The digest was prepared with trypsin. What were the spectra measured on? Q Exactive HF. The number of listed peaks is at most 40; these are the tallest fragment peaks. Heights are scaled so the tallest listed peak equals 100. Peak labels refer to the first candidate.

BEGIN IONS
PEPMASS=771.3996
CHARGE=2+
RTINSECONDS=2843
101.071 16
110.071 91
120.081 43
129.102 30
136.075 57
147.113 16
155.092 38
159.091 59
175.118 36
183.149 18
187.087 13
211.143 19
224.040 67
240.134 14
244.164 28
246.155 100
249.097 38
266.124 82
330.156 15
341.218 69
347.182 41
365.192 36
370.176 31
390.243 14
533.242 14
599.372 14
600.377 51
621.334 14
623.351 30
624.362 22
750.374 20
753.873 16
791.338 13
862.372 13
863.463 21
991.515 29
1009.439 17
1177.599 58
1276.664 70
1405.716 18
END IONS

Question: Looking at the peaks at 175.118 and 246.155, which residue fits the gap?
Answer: Observed 71.037, residue mass 71.037, matched to alanine (A).

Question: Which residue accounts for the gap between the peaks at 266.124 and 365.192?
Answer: For a gap of 99.068, the match is valine (V), with residue mass 99.068.

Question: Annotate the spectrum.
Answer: {"101.071": "imm. Q", "110.071": "imm. H", "120.081": "imm. F", "159.091": "imm. W", "175.118": "y1+", "246.155": "y2+", "249.097": "b2-NH3+", "266.124": "b2+", "347.182": "b3-H2O+", "365.192": "b3+", "621.334": "y5+", "750.374": "y6+", "863.463": "y7+", "991.515": "y8+", "1177.599": "y9+", "1276.664": "y10+"}

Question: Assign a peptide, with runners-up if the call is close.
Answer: HQVWQIEIFDAR [very high]

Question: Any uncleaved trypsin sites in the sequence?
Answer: No.

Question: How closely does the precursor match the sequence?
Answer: The theoretical m/z is 771.3966, which gives an error of +3.9 ppm.

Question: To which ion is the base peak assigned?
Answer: That's y2+ at m/z 246.155, in other words the last 2 residues (AR), charge 1+.

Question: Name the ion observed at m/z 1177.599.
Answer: m/z 1177.599, ion y9+, the last 9 residues (WQIEIFDAR), charge 1+.